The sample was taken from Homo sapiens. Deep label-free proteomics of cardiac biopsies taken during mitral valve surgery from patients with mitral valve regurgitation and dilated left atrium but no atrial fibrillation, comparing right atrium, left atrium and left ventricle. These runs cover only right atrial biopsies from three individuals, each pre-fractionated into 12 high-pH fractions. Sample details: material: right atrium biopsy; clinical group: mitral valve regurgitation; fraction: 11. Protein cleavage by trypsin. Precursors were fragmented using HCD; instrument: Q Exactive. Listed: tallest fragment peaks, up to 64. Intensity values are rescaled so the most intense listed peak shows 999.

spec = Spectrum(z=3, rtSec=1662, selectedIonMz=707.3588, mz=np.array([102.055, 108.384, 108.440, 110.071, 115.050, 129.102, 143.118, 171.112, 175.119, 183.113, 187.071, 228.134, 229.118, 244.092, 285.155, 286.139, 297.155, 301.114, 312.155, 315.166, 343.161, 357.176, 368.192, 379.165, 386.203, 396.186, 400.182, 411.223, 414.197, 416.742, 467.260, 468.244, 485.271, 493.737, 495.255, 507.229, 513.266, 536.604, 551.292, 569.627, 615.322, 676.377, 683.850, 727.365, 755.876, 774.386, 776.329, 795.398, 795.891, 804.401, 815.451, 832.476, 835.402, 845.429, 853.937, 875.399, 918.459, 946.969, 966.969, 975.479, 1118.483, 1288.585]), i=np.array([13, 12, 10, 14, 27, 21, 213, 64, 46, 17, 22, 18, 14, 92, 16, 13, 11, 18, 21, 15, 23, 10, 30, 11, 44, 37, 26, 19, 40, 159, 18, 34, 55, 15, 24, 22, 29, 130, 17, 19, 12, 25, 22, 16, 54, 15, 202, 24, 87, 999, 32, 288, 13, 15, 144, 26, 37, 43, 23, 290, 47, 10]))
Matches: {"GLGGEVPGSHQGPDPYRQLR": "very high, 99%"}
PTMs: none
Calculated monoisotopic mass: 2119.0559 Da
Backbone bonds with an ion: 12 of 19
Protein: Transmembrane protein 205 (TMEM205, Q6UW68)
Protein positions: 125-144
Organism: Homo sapiens
Measured neutral mass: 2119.055 Da
Matched peaks: 102.055 immonium E | 110.071 immonium H | 115.050 internal-GG | 143.118 a2+ | 171.112 b2+ | 175.119 y1+ | 187.071 internal-GE | 228.134 b3+ | 229.118 internal-EV | 244.092 internal-GGE | 285.155 b4+ | 286.139 internal-GEV | 343.161 internal-GGEV | 357.176 internal-LGGE | 386.203 a5+ | 396.186 b5-H2O+ | 414.197 b5+ | 416.742 y6++ | 485.271 a6+ | 495.255 b6-H2O+ | 507.229 internal-PGSHQ | 513.266 b6+ | 551.292 y9++ | 615.322 y10++ | 683.850 y11++ | 727.365 y12++ | 755.876 y13++ | 795.398 y14-H2O++ | 795.891 y14-NH3++ | 804.401 y14++ | 815.451 y6-NH3+ | 832.476 y6+ | 845.429 y15-NH3++ | 853.937 y15++ | 918.459 y16++ | 946.969 y17++ | 966.969 y18-NH3++ | 975.479 y18++ | 1288.585 b14+